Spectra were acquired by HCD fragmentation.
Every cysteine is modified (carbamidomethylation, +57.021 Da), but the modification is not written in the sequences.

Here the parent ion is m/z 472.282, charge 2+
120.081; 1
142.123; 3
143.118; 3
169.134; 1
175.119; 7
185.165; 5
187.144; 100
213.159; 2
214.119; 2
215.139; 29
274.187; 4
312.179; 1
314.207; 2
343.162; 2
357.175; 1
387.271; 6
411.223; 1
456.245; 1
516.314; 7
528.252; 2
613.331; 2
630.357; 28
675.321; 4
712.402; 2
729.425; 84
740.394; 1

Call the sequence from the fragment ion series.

Neutral precursor mass: 942.549 Da, from m/z 472.282 at charge 2+.

y ladder, read from the C-terminal end, beginning with water plus a proton (19.018):
y1 175.119: +156.101 = R
y2 274.187: +99.068 = V
y3 387.271: +113.084 = L/I
y4 516.314: +129.043 = E
y5 630.357: +114.043 = N
y6 729.425: +99.068 = V
Last y -> MH+ (whole peptide): 214.13 = a mass that would fit L/I + T

From the N-terminus, the b series, with one proton (1.007) as its origin:
b2 215.139: +214.132 = a mass that would fit L/I + T
b3 314.207: +99.068 = V

Partial sequence: {214.132}VNELVR. L stands for leucine or isoleucine, which have the same mass.

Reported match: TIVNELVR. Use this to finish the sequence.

214.132 = TI (calculated 214.132)
The whole peptide comes to 942.550 Da, against 942.549 measured.

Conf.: 99%
Explained peaks: {"y1+": 175.119, "y2+": 274.187, "y3+": 387.271, "y4+": 516.314, "y5+": 630.357, "y6+": 729.425, "b2+": 215.139, "b3+": 314.207, "y5-NH3+": 613.331, "y6-NH3+": 712.402, "b4-NH3+": 411.223, "a2+": 187.144, "internal-IV-CO": 185.165, "internal-IV": 213.159, "internal-VN": 214.119, "internal-VNE": 343.162, "internal-NEL": 357.175, "internal-IVNE": 456.245}